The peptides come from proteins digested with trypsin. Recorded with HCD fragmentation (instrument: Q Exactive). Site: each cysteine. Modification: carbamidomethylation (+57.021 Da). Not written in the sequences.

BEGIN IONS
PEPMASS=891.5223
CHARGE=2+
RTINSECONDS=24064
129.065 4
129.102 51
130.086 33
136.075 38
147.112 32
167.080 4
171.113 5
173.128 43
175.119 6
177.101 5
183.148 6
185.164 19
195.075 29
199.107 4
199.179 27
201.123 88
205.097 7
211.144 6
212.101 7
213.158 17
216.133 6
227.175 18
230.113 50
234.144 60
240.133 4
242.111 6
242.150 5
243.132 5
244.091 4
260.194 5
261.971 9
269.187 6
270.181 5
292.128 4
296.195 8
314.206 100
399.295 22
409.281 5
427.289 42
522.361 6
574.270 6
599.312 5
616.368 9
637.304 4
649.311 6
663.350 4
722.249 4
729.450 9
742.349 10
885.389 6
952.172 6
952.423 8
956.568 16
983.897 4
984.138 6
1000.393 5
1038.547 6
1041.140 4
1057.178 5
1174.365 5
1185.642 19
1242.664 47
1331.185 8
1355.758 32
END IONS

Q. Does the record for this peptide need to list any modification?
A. None to report.

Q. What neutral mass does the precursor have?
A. 1781.030 Da, the result of (m/z minus 1.00728) times 2.

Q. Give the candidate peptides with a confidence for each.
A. TVLILGGGDGGILNELLK
Assignment confidence: confident, 99%
Could also be: none found

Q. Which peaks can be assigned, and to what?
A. b_3 (314.21); b_2 (201.12); y_1-H2O (129.10); y_13 (1242.66); a_2 (173.13); b_4 (427.29); y_1-NH3 (130.09); y_14 (1355.76); y_1 (147.11); internal-LI-CO (199.18); a_4 (399.30); y_12 (1185.64); internal-VL-CO (185.16); internal-LI (227.18); internal-VL (213.16); y_9 (956.57); y_6 (729.45); y_5 (616.37); b_3-H2O (296.20); b_5-H2O (522.36); internal-EL (243.13); internal-LG (171.11); y_2 (260.19); b_4-H2O (409.28); internal-NE (244.09)

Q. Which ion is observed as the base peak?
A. It is b_3 at m/z 314.206: the first 3 residues (TVL), charge 1+.

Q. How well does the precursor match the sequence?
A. Expected m/z 891.5222; deviation +0.1 ppm.